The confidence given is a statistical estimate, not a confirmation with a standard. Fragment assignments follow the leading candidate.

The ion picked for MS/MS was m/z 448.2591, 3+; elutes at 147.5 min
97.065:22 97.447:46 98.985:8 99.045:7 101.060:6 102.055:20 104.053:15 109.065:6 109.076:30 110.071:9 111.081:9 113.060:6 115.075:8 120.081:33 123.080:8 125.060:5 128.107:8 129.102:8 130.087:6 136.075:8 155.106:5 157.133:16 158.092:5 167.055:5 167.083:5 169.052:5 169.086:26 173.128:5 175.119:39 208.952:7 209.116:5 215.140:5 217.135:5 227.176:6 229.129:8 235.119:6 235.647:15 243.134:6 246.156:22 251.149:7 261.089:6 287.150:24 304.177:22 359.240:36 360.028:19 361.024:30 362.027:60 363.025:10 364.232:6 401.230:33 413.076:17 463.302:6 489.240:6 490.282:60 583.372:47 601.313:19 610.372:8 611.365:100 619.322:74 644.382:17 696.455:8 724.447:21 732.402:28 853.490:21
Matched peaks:
m/z 175.12: y1 +R
m/z 246.16: y2 +A
m/z 359.24: y3 +L
m/z 490.28: y4 +M
m/z 619.32: y5 +E
m/z 732.40: y6 +L
m/z 304.18: b2 +FR
m/z 401.23: b3 +P
m/z 611.37: b5 +PL
m/z 724.45: b6 +L
m/z 853.49: b7 +E
m/z 158.09: y1-NH3
m/z 229.13: y2-NH3
m/z 601.31: y5-H2O
m/z 287.15: b2-NH3
m/z 583.37: a5
m/z 696.46: a6
m/z 215.14: LE-CO internal
m/z 227.18: LL internal
m/z 243.13: LE internal
m/z 261.09: EM internal
m/z 102.06: immonium E
m/z 104.05: immonium M
m/z 120.08: immonium F
Best hit: FRPPLLEMLAR (prob. 0.99)
Theoretical neutral mass: 1341.7591 Da
Explained intensity: 57%
Protein: WD repeat-containing protein 7 (Wdr7, Q920I9)
Protein positions: 1003-1013
Neutral mass: 1341.755 Da

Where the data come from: Organism of origin: Mus musculus. The sample: material: whole brain lysate immunoprecipitate; treatment: anti-Gαo IP, GDP; dose: 100 µM nucleotide; extract: gel plug in-gel tryptic digest. Enzymatic digestion was performed using trypsin. Recorded with HCD fragmentation (instrument: Q Exactive Plus).